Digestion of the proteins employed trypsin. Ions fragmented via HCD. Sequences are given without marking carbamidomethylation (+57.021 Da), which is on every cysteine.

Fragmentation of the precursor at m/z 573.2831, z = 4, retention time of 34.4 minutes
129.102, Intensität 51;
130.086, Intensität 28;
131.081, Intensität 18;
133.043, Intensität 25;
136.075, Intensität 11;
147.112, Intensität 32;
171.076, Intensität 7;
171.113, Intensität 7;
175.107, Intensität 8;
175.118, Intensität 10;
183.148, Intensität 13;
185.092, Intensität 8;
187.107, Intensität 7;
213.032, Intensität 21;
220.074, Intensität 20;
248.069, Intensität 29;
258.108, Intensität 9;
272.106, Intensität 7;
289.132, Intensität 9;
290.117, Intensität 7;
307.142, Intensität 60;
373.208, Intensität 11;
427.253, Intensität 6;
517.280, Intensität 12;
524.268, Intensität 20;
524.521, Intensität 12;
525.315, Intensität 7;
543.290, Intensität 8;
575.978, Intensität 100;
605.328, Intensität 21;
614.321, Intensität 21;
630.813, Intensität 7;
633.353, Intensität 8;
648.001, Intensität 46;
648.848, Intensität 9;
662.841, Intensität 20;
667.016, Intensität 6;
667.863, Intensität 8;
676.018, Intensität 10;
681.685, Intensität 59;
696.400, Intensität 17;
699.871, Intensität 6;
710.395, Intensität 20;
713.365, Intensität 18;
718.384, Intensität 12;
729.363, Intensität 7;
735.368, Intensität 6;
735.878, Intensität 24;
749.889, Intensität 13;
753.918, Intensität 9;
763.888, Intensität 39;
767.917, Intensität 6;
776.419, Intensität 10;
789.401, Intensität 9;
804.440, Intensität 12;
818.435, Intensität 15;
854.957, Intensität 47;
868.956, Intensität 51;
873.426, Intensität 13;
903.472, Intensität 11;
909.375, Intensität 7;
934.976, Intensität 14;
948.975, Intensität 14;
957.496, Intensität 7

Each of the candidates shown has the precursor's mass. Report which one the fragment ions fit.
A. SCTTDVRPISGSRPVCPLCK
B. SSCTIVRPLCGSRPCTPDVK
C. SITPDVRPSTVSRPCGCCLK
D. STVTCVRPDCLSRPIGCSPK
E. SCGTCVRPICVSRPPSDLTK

A. Compare the matched b and y ions: 11 for A, 1 for B, 1 for C, 1 for D and 3 for E.

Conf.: 99%
Assignments: 129.102 = y1-18 | 130.086 = y1-17 | 133.043 = imm C(cam) | 147.112 = y1 | 220.074 = a2 | 248.069 = b2 | 289.132 = y2-18 | 290.117 = y2-17 | 307.142 = y2 | 517.280 = y4 | 575.978 = y15(3+) | 614.321 = y16(3+) | 630.813 = y11(2+) | 648.001 = y17(3+) | 681.685 = y18(3+) | 735.878 = y13(2+) | 854.957 = y15-17(2+) | 873.426 = y7